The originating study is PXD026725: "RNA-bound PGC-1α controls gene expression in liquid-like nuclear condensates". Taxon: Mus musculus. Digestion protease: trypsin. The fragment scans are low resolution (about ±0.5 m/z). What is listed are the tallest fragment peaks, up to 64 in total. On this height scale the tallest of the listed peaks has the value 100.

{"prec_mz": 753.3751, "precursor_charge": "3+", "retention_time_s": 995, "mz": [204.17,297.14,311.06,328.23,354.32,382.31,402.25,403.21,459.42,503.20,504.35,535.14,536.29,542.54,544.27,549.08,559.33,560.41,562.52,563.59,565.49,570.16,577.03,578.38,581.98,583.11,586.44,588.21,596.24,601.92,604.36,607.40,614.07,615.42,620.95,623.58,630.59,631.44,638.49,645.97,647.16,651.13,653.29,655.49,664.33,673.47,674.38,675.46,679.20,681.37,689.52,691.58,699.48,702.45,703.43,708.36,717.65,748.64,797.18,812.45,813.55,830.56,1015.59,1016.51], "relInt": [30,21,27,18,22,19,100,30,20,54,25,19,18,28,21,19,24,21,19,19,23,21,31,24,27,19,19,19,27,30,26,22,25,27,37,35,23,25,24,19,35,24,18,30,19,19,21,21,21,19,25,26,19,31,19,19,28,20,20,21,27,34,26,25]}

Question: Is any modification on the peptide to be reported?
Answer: No, there is none to report.

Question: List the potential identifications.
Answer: QKAAQQAASSSGQGQQAQTPTGK [confident, 99%]

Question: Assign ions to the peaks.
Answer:
| m/z | ion |
|---|---|
| 204.17 | y2 |
| 328.23 | b3 |
| 382.31 | b4-17 |
| 402.25 | y4 |
| 403.21 | y4 iso1 |
| 503.20 | y5 |
| 504.35 | y5 iso1 |
| 631.44 | y6 |
| 651.13 | b14(2+) |
| 655.49 | b6 |
| 702.45 | y7 |
| 812.45 | y8-18 |
| 830.56 | y8 |
| 1015.59 | y10 |

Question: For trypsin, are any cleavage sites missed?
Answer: Cleavage was missed after K2, for a total of 1.

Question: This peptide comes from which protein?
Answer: Casein kinase I isoform alpha (Csnk1a1, Q8BK63), residues 303 to 325.

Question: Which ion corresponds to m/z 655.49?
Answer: That's b6 at m/z 655.49, in other words the first 6 residues (QKAAQQ), charge 1+.

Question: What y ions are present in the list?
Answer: y2, y4, y5, y6, y7, y8 and y10.